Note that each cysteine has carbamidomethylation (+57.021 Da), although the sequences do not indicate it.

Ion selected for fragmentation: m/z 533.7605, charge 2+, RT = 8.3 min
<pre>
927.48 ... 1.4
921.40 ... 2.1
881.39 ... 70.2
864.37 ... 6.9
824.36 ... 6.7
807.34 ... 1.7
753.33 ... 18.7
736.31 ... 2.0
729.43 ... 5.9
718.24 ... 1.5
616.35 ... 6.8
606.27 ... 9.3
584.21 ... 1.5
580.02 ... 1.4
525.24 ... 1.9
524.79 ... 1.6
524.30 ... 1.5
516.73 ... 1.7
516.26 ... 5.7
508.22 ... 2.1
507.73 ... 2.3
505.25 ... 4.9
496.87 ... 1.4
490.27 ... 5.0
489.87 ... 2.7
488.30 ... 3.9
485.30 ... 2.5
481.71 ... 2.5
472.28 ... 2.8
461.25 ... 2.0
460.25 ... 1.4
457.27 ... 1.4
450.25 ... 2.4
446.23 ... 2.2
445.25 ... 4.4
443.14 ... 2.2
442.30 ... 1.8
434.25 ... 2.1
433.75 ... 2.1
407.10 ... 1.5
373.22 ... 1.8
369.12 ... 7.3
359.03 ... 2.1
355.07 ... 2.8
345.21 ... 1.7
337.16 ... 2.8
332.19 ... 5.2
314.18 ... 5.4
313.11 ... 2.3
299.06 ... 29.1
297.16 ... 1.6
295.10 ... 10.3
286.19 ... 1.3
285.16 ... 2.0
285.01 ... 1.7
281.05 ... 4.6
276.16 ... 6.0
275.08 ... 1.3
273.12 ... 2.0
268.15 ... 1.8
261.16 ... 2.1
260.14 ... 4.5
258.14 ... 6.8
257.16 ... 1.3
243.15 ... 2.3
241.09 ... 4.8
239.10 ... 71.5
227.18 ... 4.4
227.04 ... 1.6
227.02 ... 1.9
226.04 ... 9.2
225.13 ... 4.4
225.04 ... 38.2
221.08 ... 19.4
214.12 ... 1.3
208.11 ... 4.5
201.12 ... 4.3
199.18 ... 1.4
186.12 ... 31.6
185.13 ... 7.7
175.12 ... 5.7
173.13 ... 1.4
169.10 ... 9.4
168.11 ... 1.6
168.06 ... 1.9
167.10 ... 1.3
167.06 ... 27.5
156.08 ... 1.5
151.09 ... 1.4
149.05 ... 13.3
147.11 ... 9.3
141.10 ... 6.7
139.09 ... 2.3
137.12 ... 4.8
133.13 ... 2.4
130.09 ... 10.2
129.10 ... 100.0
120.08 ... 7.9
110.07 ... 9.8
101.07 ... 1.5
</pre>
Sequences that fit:
1. GKGAFCNGQK (confidence 0.99)
Modified residues: only the fixed ones; Calculated monoisotopic mass: 1065.5026 Da; Explained intensity: 44%; Cleavages seen: 8 of 9; Species: Homo sapiens; Measured neutral mass: 1065.506 Da
Identified fragments: immonium Q at 101.07; immonium F at 120.08; y1-H2O at 129.10; y1-NH3 at 130.09; y1 at 147.11; b2-H2O at 168.11; b2-NH3 at 169.10; b2 at 186.12; b3-H2O at 225.13; b3 at 243.15; y2-H2O at 257.16; y2-NH3 at 258.14; a4 at 286.19; b4-NH3 at 297.16; b4 at 314.18; y3 at 332.19; y4 at 446.23; b5 at 461.25; y9++ at 505.25; p-NH3++ at 525.24; y5 at 606.27; y6-NH3 at 736.31; y6 at 753.33; y7-NH3 at 807.34; y7 at 824.36; y8-NH3 at 864.37; y8 at 881.39

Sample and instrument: The specimen is from Homo sapiens. Experimental condition: extract: whole proteome; method: triplex SILAC (light/medium/heavy), basic reversed-phase fractionation, Q Exactive; silac mix: light DMSO, medium lenalidomide 1 uM, heavy lenalidomide 10 uM; fraction: 11. Digestion protease: trypsin. Fragmentation was done with HCD.